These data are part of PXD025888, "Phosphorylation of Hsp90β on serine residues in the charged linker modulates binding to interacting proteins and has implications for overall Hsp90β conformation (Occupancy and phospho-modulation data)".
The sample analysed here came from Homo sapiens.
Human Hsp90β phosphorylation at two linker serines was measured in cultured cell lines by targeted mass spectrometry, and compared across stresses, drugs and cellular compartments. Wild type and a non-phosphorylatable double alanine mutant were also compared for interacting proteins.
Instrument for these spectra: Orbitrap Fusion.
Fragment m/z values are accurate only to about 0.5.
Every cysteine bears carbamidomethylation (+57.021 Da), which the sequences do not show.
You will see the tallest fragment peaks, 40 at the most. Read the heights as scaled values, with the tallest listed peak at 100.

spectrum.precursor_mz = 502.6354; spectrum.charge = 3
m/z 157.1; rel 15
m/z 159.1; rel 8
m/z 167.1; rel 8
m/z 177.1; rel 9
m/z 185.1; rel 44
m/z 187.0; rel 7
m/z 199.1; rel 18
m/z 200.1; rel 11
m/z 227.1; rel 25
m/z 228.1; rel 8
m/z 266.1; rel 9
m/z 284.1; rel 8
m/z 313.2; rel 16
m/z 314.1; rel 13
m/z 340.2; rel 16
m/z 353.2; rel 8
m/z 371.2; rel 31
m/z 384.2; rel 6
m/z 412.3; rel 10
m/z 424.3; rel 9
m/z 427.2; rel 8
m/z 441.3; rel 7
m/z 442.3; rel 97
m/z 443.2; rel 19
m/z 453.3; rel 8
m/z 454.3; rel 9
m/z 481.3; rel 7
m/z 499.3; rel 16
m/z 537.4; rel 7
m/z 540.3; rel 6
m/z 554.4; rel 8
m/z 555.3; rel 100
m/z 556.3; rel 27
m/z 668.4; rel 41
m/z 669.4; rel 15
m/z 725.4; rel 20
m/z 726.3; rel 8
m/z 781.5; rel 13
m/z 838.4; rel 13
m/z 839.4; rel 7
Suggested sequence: LAQVSPELLLASVR(+10.01)
Certainty: confident, 99%
Modified residues: a heavy SILAC label on R14 | Monoisotopic mass: 1504.8852 Da | Share of listed intensity explained: 78% | Backbone bonds with an ion: 9 of 13 | Organism: Homo sapiens | Order not shown by the fragments: L1-Q3, P6-E7, V13-R14
Peak labels:
555.3  y(5)
442.3  y(4)
185.1  y(1) or b(2)
668.4  y(6)
371.2  y(3)
556.3  y(5)+i
725.4  b(7)
443.2  y(4)+i
313.2  b(3)
499.3  b(5)
157.1  a(2)
669.4  y(6)+i
838.4  b(8)
781.5  y(7)
412.3  b(4)
424.3  y(4)-H2O
266.1  y(2)-H2O
167.1  b(2)-H2O or y(1)-H2O
353.2  y(3)-H2O
726.3  b(7)+i
284.1  y(2)
481.3  b(5)-H2O
839.4  b(8)+i
537.4  y(5)-H2O
384.2  a(4)